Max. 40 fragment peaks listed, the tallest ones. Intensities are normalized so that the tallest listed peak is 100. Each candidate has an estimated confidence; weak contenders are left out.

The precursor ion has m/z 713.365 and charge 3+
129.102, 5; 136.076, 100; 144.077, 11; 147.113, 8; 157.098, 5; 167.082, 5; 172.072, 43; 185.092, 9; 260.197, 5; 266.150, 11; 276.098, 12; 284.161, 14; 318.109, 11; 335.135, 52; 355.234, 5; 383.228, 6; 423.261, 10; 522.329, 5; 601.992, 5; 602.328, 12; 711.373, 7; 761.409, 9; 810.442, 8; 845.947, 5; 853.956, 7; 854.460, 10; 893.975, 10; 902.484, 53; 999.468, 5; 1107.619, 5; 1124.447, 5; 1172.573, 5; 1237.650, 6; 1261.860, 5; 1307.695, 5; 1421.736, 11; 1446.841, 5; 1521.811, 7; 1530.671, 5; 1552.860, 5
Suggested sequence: NGYPSVVNAENKNTQVYLK [high]
Modifications: none | Formula: C94H148N26O31 | Calculated monoisotopic mass: 2137.0804 Da | Matched intensity: 82% | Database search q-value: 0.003 | Protein: PAX3- and PAX7-binding protein 1 (PAXBP1, Q9Y5B6) | Protein positions: 716-734 | Protein's organism: Homo sapiens | Peptide ends: one end was not made by the enzyme | Order not shown by the fragments: N1-G2, A9-E10, N11-Q15
Annotated peaks: 136.076 -> imm. Y, 902.484 -> y16^2, 335.135 -> b3, 172.072 -> b2, 284.161 -> int. PSV, 144.077 -> a2, 318.109 -> b3-NH3, 266.150 -> int. PSV-H2O, 1421.736 -> y12, 423.261 -> y3, 854.460 -> y15^2 13C, 893.975 -> y16-NH3^2, 185.092 -> int. PS, 810.442 -> y14^2, 147.113 -> y1, 711.373 -> y12^2, 853.956 -> y15^2, 383.228 -> int. PSVV, 129.102 -> y1-H2O, 601.992 -> y16^3, 167.082 -> int. PS-H2O, 1107.619 -> y9, 1307.695 -> y11, 260.197 -> y2, 522.329 -> y4, 157.098 -> int. PS-CO

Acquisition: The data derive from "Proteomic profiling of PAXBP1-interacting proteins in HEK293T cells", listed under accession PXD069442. Organism(s): Homo sapiens. The study maps the protein interaction network of the spliceosome assembly factor PAXBP1 in HEK293T cells to understand how it mediates spliceosome assembly and alternative splicing. Conditions of this sample: strain: HEK293T; material: cells; extract: in-gel tryptic digest of gel slices. Protease: trypsin. The spectra come from Orbitrap Fusion, and fragmentation was by HCD.